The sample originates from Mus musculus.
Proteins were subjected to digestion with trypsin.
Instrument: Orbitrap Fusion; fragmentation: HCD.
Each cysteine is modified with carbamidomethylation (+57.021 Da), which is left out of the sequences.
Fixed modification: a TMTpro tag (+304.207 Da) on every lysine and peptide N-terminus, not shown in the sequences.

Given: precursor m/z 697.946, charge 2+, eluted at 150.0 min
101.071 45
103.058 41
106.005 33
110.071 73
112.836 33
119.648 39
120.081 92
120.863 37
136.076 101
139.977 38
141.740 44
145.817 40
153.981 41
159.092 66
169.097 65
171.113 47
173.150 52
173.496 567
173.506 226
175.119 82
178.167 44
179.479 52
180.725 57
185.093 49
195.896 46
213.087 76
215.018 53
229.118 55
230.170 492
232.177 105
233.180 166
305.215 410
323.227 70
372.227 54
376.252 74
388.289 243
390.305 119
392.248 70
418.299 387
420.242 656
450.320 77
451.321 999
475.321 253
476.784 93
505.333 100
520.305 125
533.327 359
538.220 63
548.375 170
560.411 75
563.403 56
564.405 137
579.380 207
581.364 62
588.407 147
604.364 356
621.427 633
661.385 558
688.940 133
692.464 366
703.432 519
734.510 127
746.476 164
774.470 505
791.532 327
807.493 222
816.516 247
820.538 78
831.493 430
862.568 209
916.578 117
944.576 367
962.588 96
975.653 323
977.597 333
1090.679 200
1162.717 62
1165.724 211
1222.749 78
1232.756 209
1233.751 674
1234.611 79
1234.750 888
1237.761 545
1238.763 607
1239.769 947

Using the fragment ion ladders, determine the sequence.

With m/z 697.946 and charge 2+, the precursor has a neutral mass of 1393.877 Da.

y series, read from the C-terminus, beginning at water plus a proton (19.018):
y1 451.321: +432.303 = K(+304.21)
y2 564.405: +113.084 = L/I
y3 621.427: +57.022 = G
y4 734.510: +113.083 = L/I
y5 791.532: +57.022 = G
y6 862.568: +71.036 = A
y7 975.653: +113.085 = L/I
Interval from the last y ion to the full peptide (MH+): 419.23 = D with the terminal +304.21

b ladder, read from the N-terminal end, beginning with a proton (1.007):
b1 420.242: +419.235 = D with the terminal +304.21
b2 533.327: +113.085 = L/I
b3 604.364: +71.037 = A
b4 661.385: +57.021 = G
b5 774.470: +113.085 = L/I
b6 831.493: +57.023 = G
b7 944.576: +113.083 = L/I
How far from the last b ion to MH+ minus water? 432.30 = K(+304.21)

Match: DIAGIGLK, calculated mass 1393.879 Da. These steps cannot tell L from I.

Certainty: 99%
Peak labels: 305.22 is cleaved tag, 392.25 is a1, 420.24 is b1, 451.32 is y1, 505.33 is a2, 533.33 is b2, 564.41 is y2, 604.36 is b3, 621.43 is y3, 661.39 is b4, 688.94 is parent-H2O²⁺, 734.51 is y4, 746.48 is a5, 774.47 is b5, 791.53 is y5, 831.49 is b6, 862.57 is y6, 916.58 is a7, 944.58 is b7, 975.65 is y7